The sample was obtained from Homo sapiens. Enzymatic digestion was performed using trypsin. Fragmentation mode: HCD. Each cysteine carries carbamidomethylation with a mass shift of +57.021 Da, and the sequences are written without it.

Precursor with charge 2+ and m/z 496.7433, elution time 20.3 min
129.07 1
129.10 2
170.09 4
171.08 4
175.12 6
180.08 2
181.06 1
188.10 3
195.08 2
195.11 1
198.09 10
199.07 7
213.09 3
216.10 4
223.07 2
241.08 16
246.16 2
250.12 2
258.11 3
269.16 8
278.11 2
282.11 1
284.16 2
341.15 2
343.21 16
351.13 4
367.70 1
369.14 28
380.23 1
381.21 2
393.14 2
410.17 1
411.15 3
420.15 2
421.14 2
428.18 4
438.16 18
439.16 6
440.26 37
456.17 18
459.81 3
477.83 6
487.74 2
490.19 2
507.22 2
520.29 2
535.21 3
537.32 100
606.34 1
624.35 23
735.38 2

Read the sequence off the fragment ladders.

The precursor's neutral mass is 991.472 Da, given m/z 496.7433 and charge 2+.

For the y series, read from the C-terminus and start from water plus a proton (19.018):
y1 175.12: +156.10 = R
y2 246.16: +71.04 = A
y3 343.21: +97.05 = P
y4 440.26: +97.05 = P
y5 537.32: +97.06 = P
y6 624.35: +87.03 = S
MH+ - last y ion: 368.13 = unidentified residues

The b ladder begins at 1.007 (a proton) and is read from the N-terminus:
b 241.08: +240.07 = unidentified residues
b 369.14: +128.06 = Q
b 456.17: +87.03 = S

So far the sequence reads {240.07}QSPPPAR, with masses in place of the unread parts.

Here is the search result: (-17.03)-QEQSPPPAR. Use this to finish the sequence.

240.07 Da is (-17.03)-QE, whose residues add up to 240.075.
Its calculated mass is 991.472 Da, and the precursor gives 991.472.

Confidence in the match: 99%
Peak identities: y(1) = 175.12, QS-CO internal = 188.10, PP internal = 195.11, QS-H2O internal = 198.09, a(2) = 213.09, QS internal = 216.10, b(2)-H2O = 223.07, b(2) = 241.08, y(2) = 246.16, EQ internal = 258.11, y(5)(2+) = 269.16, a(3) = 341.15, y(3) = 343.21, b(3)-H2O = 351.13, y(7)-H2O(2+) = 367.70, b(3) = 369.14, a(4) = 428.18, b(4)-H2O = 438.16, y(4) = 440.26, b(4) = 456.17, precursor-H2O(2+) = 487.74, y(5)-NH3 = 520.29, b(5)-H2O = 535.21, y(5) = 537.32, y(6)-H2O = 606.34, y(6) = 624.35, y(7)-NH3 = 735.38